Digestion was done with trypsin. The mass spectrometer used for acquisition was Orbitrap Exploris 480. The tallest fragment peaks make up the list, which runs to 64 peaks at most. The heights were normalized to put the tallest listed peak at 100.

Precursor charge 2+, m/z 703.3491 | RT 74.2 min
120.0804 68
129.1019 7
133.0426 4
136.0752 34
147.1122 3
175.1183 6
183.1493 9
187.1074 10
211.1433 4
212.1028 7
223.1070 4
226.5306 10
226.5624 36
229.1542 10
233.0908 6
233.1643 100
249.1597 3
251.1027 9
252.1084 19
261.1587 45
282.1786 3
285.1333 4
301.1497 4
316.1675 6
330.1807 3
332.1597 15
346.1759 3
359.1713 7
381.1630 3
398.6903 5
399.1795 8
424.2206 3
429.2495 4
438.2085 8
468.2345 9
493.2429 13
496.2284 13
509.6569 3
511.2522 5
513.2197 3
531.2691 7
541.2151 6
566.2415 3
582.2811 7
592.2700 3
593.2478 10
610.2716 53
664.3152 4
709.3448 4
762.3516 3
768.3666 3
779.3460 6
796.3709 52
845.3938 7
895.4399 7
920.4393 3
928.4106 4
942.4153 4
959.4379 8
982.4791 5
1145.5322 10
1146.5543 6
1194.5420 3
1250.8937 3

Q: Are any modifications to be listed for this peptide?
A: No, none to report.

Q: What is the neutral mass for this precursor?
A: With 1.00728 as the proton mass, (m/z − 1.00728) × 2 = 1404.684 Da.

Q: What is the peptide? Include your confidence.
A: FIYSVPNFHNPA (prob. 99%)

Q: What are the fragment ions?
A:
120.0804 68 immonium F
129.1019 7 n/a
133.0426 4 n/a
136.0752 34 immonium Y
147.1122 3 n/a
175.1183 6 n/a
183.1493 9 n/a
187.1074 10 y2
211.1433 4 n/a
212.1028 7 int(PN)
223.1070 4 int(YS-CO)
226.5306 10 n/a
226.5624 36 n/a
229.1542 10 n/a
233.0908 6 int(YS-H2O)
233.1643 100 a2
249.1597 3 n/a
251.1027 9 int(YS)
252.1084 19 int(HN)
261.1587 45 b2
282.1786 3 n/a
285.1333 4 int(FH)
301.1497 4 y3
316.1675 6 n/a
330.1807 3 n/a
332.1597 15 n/a
346.1759 3 n/a
359.1713 7 int(PNF)
381.1630 3 n/a
398.6903 5 y7²⁺
399.1795 8 int(NFH)
424.2206 3 b3
429.2495 4 n/a
438.2085 8 y4
468.2345 9 n/a
493.2429 13 b4-H2O
496.2284 13 int(PNFH)
509.6569 3 n/a
511.2522 5 b4
513.2197 3 int(NFHN)
531.2691 7 n/a
541.2151 6 n/a
566.2415 3 n/a
582.2811 7 n/a
592.2700 3 n/a
593.2478 10 n/a
610.2716 53 int(PNFHN)
664.3152 4 n/a
709.3448 4 n/a
762.3516 3 n/a
768.3666 3 n/a
779.3460 6 y7-NH3
796.3709 52 y7
845.3938 7 n/a
895.4399 7 y8
920.4393 3 n/a
928.4106 4 n/a
942.4153 4 n/a
959.4379 8 n/a
982.4791 5 y9
1145.5322 10 y10
1146.5543 6 n/a
1194.5420 3 n/a
1250.8937 3 n/a

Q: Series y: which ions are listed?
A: y2, y3, y4, y7, y8, y9 and y10.